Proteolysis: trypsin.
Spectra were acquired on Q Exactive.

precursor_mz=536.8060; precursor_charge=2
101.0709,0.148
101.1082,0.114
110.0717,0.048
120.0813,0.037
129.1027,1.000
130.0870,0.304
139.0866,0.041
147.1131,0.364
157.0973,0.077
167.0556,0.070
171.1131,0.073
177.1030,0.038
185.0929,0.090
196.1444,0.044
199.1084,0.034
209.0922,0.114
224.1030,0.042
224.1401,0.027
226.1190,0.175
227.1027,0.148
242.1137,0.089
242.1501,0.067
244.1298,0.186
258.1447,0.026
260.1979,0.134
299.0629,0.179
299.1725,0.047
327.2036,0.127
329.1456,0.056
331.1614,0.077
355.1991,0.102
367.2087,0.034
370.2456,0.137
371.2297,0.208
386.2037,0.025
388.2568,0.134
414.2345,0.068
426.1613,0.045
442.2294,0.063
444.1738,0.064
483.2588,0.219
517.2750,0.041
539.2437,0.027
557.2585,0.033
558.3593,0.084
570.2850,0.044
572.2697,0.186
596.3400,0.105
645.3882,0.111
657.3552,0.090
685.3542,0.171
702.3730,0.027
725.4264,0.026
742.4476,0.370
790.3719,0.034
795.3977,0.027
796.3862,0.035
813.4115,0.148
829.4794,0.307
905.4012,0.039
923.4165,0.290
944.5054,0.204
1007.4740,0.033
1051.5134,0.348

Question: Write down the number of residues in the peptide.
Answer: 10 residues.

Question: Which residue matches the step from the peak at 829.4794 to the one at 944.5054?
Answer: They sit 115.0260 apart, and that matches aspartate (D) (residue mass 115.0269).

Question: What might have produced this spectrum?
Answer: KDSPSGIQIK (0.99)

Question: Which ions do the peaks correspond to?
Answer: y1 at 147.11; y2 at 260.20; y3 at 388.26; y5 at 558.36; y6 at 645.39; y7 at 742.45; y8 at 829.48; y9 at 944.51; b2 at 244.13; b3 at 331.16; b6 at 572.27; b7 at 685.35; b8 at 813.41; y1-H2O at 129.10; y1-NH3 at 130.09; y3-H2O at 370.25; y3-NH3 at 371.23; y7-NH3 at 725.43; b2-H2O at 226.12; b2-NH3 at 227.10; b8-H2O at 795.40; b8-NH3 at 796.39; a1 at 101.11; a7 at 657.36; internal SP-CO at 157.10; internal GI at 171.11; internal SP at 185.09; internal PSG-H2O at 224.10; internal PSG at 242.11; internal IQ at 242.15; internal SGI at 258.14; internal GIQ at 299.17; internal SPSG at 329.15; internal PSGI at 355.20; internal SGIQ at 386.20; internal PSGIQ at 483.26; internal PSGIQI at 596.34; imm Q at 101.07

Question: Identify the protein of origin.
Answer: Leucine-rich repeat domain-containing protein (TPHV1_130036, A0A0B7GRF2, Treponema phagedenis), residues 41 to 50; number of other genes with the same peptide: 3.